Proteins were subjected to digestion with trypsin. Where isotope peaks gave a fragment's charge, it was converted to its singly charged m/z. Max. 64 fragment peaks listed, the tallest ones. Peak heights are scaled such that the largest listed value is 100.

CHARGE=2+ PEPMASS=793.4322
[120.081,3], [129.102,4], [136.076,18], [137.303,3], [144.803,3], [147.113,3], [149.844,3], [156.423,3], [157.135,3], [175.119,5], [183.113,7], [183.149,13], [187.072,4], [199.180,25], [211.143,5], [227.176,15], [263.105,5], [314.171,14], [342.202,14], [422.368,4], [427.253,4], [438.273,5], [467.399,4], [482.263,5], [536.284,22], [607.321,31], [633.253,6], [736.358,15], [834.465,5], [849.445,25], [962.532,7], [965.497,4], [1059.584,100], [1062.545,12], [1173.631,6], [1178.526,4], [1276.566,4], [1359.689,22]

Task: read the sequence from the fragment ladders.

The neutral mass of the precursor (m/z 793.4322, 2+) is 1584.850 Da.

y series, read from the C-terminus, starting from water plus a proton (19.018):
y1 147.113: +128.095 = K
y? 536.284: +389.171 = a stretch that the mass alone does not identify
y? 607.321: +71.037 = A
y? 736.358: +129.037 = E
y? 849.445: +113.087 = L/I
y? 962.532: +113.087 = L/I
y? 1059.584: +97.052 = P
y? 1173.631: +114.047 = N
y? 1359.689: +186.058 = a gap that fits A + D, or E + G (order open)
Intact peptide (MH+) less the final y ion: 226.17 = possibly L/I + L/I

The b series goes from the N-terminus, and its starting value is a proton (1.007):
b2 227.176: +226.169 = possibly L/I + L/I
b3 342.202: +115.026 = D

From b 342.202, y 1173.631 and the neutral mass: 71.03 = A

Sequence with mass gaps: <226.169>DANPLLEA<389.171>K. Leu and Ile weigh the same, so both are written L.

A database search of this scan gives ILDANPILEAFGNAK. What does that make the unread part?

The gap of 226.169 is IL, calculated 226.168.
The gap of 389.171 is FGNA, calculated 389.170.
Peptide mass: 1584.851 Da (calculated).

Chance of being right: 99%
Ion assignments: 1059.584 (y10), 607.321 (y6), 849.445 (y8), 199.180 (a2), 1359.689 (y13), 536.284 (y5), 736.358 (y7), 227.176 (b2), 314.171 (int. LEA), 342.202 (b3), 183.149 (int. PI-CO), 962.532 (y9), 1173.631 (y11), 211.143 (int. PI), 438.273 (int. NPIL), 427.253 (int. ILEA), 187.072 (int. DA), 129.102 (y1-H2O), 120.081 (imm. F), 147.113 (y1)